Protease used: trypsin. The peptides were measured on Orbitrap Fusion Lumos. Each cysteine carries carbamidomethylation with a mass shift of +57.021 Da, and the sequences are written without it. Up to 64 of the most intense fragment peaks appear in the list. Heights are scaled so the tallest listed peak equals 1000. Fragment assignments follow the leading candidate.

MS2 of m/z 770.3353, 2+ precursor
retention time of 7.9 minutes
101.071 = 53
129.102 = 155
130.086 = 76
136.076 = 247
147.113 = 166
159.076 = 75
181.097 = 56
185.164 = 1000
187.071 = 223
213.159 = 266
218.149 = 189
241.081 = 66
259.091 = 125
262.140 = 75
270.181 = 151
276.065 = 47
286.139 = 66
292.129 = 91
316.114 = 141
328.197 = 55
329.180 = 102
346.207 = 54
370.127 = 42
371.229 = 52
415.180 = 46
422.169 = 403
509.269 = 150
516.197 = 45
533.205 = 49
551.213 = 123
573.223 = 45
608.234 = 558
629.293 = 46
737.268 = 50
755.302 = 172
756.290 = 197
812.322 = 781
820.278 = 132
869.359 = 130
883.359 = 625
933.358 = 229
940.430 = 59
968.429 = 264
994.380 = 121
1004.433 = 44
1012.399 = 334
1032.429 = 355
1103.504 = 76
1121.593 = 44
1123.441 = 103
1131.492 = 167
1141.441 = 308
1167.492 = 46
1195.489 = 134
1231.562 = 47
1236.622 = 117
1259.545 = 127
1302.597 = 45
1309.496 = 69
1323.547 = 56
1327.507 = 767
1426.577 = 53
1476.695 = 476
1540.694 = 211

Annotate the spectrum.
129.102 (y1-H2O), 130.086 (y1-NH3), 147.113 (y1), 159.076 (int GE-CO), 185.164 (a2), 187.071 (int GE), 213.159 (b2), 241.081 (int EE-H2O), 259.091 (int EE), 262.140 (y2), 270.181 (b3), 276.065 (int CD), 286.139 (int VGE), 316.114 (int GEE), 415.180 (int VGEE), 422.169 (y3), 533.205 (y4-H2O), 551.213 (y4), 608.234 (y5), 755.302 (y6), 812.322 (y7), 883.359 (y8), 1012.399 (y9), 1123.441 (y10-H2O), 1141.441 (y10), 1309.496 (y12-H2O), 1327.507 (y12), 1426.577 (y13)

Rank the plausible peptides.
LVGEEEAGFGECDK 99%

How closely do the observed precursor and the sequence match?
Theoretical m/z = 770.3352, thus error = +0.1 ppm.

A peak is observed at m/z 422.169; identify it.
m/z 422.169 corresponds to y3, i.e. the last 3 residues (CDK), charge 1+.

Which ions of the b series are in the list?
b2 and b3.

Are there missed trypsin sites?
Missed cleavages: none.